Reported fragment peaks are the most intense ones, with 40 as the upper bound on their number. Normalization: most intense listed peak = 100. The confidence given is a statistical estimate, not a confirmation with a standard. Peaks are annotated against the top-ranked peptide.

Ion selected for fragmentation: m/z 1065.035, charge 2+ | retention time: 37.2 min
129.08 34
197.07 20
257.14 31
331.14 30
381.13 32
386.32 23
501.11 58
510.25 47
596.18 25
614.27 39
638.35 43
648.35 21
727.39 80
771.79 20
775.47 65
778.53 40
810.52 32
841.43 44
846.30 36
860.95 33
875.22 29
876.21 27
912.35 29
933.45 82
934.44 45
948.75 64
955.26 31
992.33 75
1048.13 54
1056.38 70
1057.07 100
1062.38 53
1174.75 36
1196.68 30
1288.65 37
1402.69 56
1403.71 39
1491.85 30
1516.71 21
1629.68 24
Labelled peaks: 933.45 (y8); 727.39 (b6); 1056.38 (precursor-H2O 2+); 775.47 (y6); 948.75 (b16 2+); 501.11 (b4); 1402.69 (y12); 510.25 (y4); 934.44 (y8 13C); 841.43 (b7); 638.35 (y5); 1403.71 (y12 13C); 614.27 (b5); 1288.65 (y11); 846.30 (y7); 1174.75 (y10); 129.08 (y1-H2O); 381.13 (y3); 810.52 (b14 2+); 257.14 (b2); 1196.68 (b10); 1491.85 (b13); 875.22 (b15 2+); 596.18 (b5-H2O); 386.32 (b3)
Putative IDs:
  KQEDLLNNIQSAHQEFSK 0.99
Mods: none
Formula: C91H145N27O32
Calculated monoisotopic mass: 2128.0549 Da
Share of listed intensity explained: 66%
Measured neutral mass: 2128.055 Da

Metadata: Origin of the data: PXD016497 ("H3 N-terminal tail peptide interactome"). In terms of species, the sample is from Xenopus laevis. Experimental condition: material: egg extract; extract: biotinylated H3.3 N-terminal tail peptide pull-down, streptavidin beads. The sample was digested using trypsin. Instrument: Orbitrap Fusion (fragmentation by HCD). Fragment m/z values are accurate only to about 0.5.